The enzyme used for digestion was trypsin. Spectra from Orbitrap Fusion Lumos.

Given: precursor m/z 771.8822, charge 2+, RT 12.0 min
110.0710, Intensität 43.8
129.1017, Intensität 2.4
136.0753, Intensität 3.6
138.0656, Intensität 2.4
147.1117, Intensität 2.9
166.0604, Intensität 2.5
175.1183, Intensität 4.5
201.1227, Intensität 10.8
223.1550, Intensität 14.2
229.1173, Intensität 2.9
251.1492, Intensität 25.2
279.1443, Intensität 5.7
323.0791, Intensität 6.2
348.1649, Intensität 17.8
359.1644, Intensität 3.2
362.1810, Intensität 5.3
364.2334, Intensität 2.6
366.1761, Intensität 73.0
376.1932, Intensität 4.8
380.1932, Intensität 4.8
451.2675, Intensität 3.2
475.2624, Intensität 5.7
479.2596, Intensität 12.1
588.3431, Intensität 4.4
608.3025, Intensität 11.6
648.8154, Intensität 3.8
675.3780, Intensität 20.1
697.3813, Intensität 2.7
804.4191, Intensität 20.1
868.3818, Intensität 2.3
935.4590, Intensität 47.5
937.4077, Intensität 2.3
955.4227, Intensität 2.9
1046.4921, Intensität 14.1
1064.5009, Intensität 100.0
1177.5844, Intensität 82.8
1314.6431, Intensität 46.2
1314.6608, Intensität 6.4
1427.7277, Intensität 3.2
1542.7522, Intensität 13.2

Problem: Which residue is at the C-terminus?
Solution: The residue is arginine (R).

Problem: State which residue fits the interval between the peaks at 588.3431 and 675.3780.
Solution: The peaks are 87.0349 apart, matching serine (S) with residue mass 87.0320.

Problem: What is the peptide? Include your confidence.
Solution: DIHLEMESLVNSR
Est. probability: 0.99
Lower-ranked matches: none close

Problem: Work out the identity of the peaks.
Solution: y1 +R = 175.1183, y3 +NS = 376.1932, y4 +V = 475.2624, y5 +L = 588.3431, y6 +S = 675.3780, y7 +E = 804.4191, y8 +M = 935.4590, y9 +E = 1064.5009, y10 +L = 1177.5844, y11 +H = 1314.6431, y12 +I = 1427.7277, b2 +DI = 229.1173, b3 +H = 366.1761, b4 +L = 479.2596, b5 +E = 608.3025, b7 +ME = 868.3818, b8 +S = 955.4227, y3-NH3 = 359.1644, y9-H2O = 1046.4921, y11-H2O++ = 648.8154, b3-H2O = 348.1649, b8-H2O = 937.4077, a2 = 201.1227, a4 = 451.2675, precursor = 1542.7522, int. IH-CO = 223.1550, int. IH = 251.1492, int. HLE-H2O = 362.1810, int. IHL = 364.2334, int. HLE = 380.1932, imm(H) = 110.0710

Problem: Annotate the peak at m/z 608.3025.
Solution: The identity of the m/z 608.3025 peak is b5: the first 5 residues (DIHLE), charge 1+.